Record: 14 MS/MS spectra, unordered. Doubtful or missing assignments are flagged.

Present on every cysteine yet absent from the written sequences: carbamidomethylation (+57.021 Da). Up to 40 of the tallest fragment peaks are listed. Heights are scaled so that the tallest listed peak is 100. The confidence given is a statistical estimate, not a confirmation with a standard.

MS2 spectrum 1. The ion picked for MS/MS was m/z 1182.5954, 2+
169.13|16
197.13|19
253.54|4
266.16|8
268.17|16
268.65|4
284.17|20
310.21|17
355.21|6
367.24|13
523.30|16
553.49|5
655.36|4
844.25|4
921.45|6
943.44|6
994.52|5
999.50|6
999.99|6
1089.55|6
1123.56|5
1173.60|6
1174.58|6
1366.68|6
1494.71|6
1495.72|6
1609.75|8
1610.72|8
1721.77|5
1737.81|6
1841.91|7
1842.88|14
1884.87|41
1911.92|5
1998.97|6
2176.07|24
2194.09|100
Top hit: GIPVIFQDELEERGEEPAAHK [confident]
Calculated mass: 2363.1757 Da; Mass error: +0.2 ppm
Peak annotations: 169.13 internal-PV-CO | 197.13 internal-PV | 266.16 y2-H2O | 268.17 b3 | 284.17 y2 | 310.21 internal-IPV | 355.21 y3 | 367.24 b4 | 523.30 y5 | 921.45 b16^2 | 994.52 y9 | 999.50 b9 | 1123.56 y10 | 1173.60 precursor-H2O^2 | 1494.71 y13 | 1609.75 y14 | 1737.81 y15 | 1841.91 b16 | 1884.87 y16 | 2176.07 y19-H2O | 2194.09 y19

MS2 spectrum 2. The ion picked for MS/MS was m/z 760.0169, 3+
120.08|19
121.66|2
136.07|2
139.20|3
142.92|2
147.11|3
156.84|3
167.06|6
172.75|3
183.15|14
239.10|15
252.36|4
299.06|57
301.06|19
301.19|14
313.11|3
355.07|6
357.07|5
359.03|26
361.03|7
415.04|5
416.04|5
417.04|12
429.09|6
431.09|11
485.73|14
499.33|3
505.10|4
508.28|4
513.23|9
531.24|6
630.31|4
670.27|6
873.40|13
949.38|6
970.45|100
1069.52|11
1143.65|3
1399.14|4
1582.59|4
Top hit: DTNSLSSEDIFVPINDDDGPK [fairly confident]
Calculated mass: 2277.0285 Da; Mass error: +0.2 ppm
Peak annotations: 120.08 Imm-F | 147.11 y1 | 301.19 y3 | 313.11 b3-H2O | 485.73 y9^2 | 513.23 b5-H2O | 531.24 b5 | 670.27 internal-PINDDD | 873.40 y8 | 949.38 b9 | 970.45 y9 | 1069.52 y10

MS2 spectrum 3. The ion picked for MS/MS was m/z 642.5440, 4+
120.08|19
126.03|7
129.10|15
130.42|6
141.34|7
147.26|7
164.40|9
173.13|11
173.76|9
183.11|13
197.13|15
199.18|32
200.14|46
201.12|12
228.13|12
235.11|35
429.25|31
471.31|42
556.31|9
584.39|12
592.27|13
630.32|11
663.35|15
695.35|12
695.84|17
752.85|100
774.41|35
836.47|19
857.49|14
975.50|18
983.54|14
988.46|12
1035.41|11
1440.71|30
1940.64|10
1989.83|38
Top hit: LSDFEDENIDM[+15.9949]MQFHDLPARK [tentative]; else LSDFEDENIDMM[+15.9949]QFHDLPARK [tentative]
Peak annotations (top candidate): 120.08 Imm-F | 129.10 y1-H2O | 173.13 a2 | 183.11 b2-H2O | 200.14 internal-NI-CO | 201.12 b2 | 228.13 internal-NI | 471.31 y4 | 556.31 y9^2 | 584.39 y5 | 592.27 b5 | 663.35 y11-CH4SO^2 | 695.35 y11^2 | 752.85 y12^2 | 836.47 y7 | 983.54 y8 | 988.46 y16^2 | 1440.71 y12-CH4SO

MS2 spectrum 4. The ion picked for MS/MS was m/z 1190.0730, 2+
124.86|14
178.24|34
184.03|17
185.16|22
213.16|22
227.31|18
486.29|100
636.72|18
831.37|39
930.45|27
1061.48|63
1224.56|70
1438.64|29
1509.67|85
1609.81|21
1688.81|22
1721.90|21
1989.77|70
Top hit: VIAQSGNSIADVYMVDDDPIEK [fairly confident]
Calculated mass: 2378.1312 Da; Mass error: +0.1 ppm
Peak annotations: 185.16 a2 | 213.16 b2 | 486.29 y4 | 831.37 y7 | 930.45 y8 | 1061.48 y9 | 1224.56 y10 | 1438.64 y12 | 1509.67 y13

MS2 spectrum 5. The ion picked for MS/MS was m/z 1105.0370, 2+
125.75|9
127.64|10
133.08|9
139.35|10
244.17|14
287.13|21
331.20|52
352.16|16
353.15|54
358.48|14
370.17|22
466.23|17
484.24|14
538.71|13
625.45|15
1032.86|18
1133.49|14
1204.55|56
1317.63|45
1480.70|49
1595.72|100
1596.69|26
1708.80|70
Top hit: QSATLLDYIDTNWEEVSPK [fairly confident]
Calculated mass: 2208.0586 Da; Mass error: +0.4 ppm
Peak annotations: 244.17 y2 | 287.13 b3 | 331.20 y3 | 370.17 b4-H2O | 484.24 b5-NH3 | 1204.55 y10 | 1317.63 y11 | 1480.70 y12 | 1595.72 y13 | 1708.80 y14

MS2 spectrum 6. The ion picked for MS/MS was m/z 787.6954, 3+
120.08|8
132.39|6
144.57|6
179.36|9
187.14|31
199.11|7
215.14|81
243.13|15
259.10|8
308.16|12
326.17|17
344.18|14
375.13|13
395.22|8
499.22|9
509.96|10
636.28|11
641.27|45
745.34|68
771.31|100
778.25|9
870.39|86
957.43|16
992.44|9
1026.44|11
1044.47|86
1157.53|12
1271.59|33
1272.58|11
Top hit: EITLENMMQNISSPHEDSASK [fairly confident]
Calculated mass: 2360.0624 Da; Mass error: +0.8 ppm
Peak annotations: 215.14 a2 | 243.13 b2 | 326.17 b3-H2O | 344.18 b3 | 375.13 internal-ENM | 636.28 y6 | 870.39 y8 | 957.43 y9 | 1026.44 y10-H2O | 1044.47 y10 | 1157.53 y11 | 1271.59 y12

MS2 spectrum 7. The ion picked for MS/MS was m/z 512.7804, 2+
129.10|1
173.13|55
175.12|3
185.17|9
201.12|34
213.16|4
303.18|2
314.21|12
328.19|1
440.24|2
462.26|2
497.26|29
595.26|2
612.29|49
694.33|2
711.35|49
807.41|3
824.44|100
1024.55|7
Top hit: TVLVDGHQR [confident]
Calculated mass: 1023.5461 Da; Mass error: +0.1 ppm
Peak annotations: 173.13 a2 | 175.12 y1 | 185.17 internal-VL-CO | 201.12 b2 | 213.16 internal-VL | 303.18 y2 | 314.21 b3 | 328.19 internal-LVD | 440.24 y3 | 462.26 y8^2 | 497.26 y4 | 595.26 y5-NH3 | 612.29 y5 | 694.33 y6-NH3 | 711.35 y6 | 807.41 y7-NH3 | 824.44 y7 | 1024.55 precursor

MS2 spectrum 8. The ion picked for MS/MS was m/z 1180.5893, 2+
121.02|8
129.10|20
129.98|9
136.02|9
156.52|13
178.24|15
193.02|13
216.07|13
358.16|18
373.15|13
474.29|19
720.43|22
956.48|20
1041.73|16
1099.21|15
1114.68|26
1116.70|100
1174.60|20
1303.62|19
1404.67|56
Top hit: LKEEVDELTEGIENTGELVDK [tentative]
Peak annotations: 129.10 y1-H2O | 358.16 internal-EEV | 474.29 y4 | 956.48 b8 | 1174.60 y11 | 1303.62 y12 | 1404.67 y13

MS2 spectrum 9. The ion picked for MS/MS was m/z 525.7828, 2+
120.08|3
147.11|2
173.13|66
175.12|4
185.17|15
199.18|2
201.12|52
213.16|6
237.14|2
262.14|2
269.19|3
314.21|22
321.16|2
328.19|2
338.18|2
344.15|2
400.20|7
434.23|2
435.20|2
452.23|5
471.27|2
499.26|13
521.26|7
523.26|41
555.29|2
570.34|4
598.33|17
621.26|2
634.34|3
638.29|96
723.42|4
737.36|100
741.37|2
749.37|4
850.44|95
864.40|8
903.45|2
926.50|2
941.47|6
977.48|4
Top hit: SLLVDANYR [confident]
Calculated mass: 1049.5506 Da; Mass error: +0.5 ppm
Peak annotations: 173.13 a2 | 175.12 y1 | 185.17 internal-LV-CO | 201.12 b2 | 213.16 internal-LV | 314.21 b3 | 321.16 y2-NH3 | 328.19 internal-LVD | 338.18 y2 | 435.20 y3-NH3 | 452.23 y3 | 523.26 y4 | 621.26 y5-NH3 | 638.29 y5 | 737.36 y6 | 850.44 y7

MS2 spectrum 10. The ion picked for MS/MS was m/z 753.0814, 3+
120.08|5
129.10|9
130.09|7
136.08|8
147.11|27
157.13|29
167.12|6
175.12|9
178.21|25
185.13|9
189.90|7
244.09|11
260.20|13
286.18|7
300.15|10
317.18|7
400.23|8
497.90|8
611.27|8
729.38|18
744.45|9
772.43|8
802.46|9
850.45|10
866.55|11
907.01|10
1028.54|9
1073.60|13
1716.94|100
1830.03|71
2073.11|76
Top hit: LADQLNDQLSHRPGPLELIK [fairly confident]
Calculated mass: 2256.2226 Da; Mass error: -0.1 ppm
Peak annotations: 129.10 y1-H2O | 130.09 y1-NH3 | 147.11 y1 | 157.13 a2 | 167.12 b2-H2O | 185.13 b2 | 244.09 internal-DQ | 260.20 y2 | 300.15 b3 | 744.45 y13^2 | 850.45 y15-NH3^2 | 907.01 y16-NH3^2 | 1028.54 y18-NH3^2 | 1716.94 y15 | 1830.03 y16 | 2073.11 y18

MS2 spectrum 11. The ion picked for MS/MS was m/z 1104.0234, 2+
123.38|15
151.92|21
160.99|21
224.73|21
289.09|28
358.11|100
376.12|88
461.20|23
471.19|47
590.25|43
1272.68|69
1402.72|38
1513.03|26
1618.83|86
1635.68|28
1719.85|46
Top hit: [+42.0106]-MDSITSEEGGEIENVDAIKK [tentative]
Peak annotations: 289.09 b2 | 358.11 b3-H2O | 376.12 b3 | 471.19 b4-H2O | 590.25 b5 | 1272.68 y12

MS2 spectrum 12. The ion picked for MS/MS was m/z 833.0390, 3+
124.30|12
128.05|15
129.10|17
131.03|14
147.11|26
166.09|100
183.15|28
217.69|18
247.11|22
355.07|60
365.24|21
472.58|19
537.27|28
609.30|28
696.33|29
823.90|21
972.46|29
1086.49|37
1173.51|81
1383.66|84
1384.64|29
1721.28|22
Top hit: VM[+15.9949]PYSTACSTPLSNFESGQNYK [fairly confident]
Calculated mass: 2496.0937 Da; Mass error: +0.6 ppm
Peak annotations: 129.10 y1-H2O | 147.11 y1 | 247.11 b2 | 609.30 y5 | 696.33 y6 | 972.46 y8 | 1086.49 y9 | 1173.51 y10 | 1383.66 y12

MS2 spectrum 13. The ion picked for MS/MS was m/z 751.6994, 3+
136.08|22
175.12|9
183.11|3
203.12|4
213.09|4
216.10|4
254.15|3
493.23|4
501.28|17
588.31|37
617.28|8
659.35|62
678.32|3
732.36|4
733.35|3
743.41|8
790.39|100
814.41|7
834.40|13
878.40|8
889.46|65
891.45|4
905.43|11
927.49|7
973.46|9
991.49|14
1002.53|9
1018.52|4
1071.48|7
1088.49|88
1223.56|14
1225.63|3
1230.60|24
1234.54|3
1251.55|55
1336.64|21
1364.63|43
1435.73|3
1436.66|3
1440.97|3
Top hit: RKLETDDDDYLVMASPTQR [confident]
Calculated mass: 2252.0743 Da; Mass error: +0.9 ppm
Peak annotations: 136.08 Imm-Y | 175.12 y1 | 501.28 y4 | 588.31 y5 | 617.28 b10-H2O^2 | 659.35 y6 | 732.36 b12^2 | 743.41 b6 | 790.39 y7 | 889.46 y8 | 973.46 b8 | 1002.53 y9 | 1088.49 b9 | 1251.55 b10 | 1336.64 a11 | 1364.63 b11

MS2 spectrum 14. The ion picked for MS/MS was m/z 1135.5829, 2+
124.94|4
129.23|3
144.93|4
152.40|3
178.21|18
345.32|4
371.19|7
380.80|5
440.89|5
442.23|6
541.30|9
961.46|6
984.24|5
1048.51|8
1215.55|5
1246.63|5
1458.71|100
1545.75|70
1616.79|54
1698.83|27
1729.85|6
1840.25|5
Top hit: VDLAAALASPDVVSTASSASNAPR [fairly confident]
Calculated mass: 2269.1550 Da; Mass error: -1.7 ppm
Peak annotations: 371.19 internal-DLAA | 541.30 b6 | 961.46 y10 | 1048.51 y11 | 1246.63 y13 | 1458.71 y15 | 1545.75 y16 | 1616.79 y17 | 1729.85 y18

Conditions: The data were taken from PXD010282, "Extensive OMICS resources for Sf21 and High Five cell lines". Species listed for the study: Spodoptera frugiperda and Trichoplusia ni. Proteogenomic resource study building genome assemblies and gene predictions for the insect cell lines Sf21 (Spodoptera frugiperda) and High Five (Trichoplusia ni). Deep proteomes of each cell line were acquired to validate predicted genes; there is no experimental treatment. Protease: trypsin. The peak lists were processed by MaxQuant, which moves fragments of known charge to their 1+ m/z.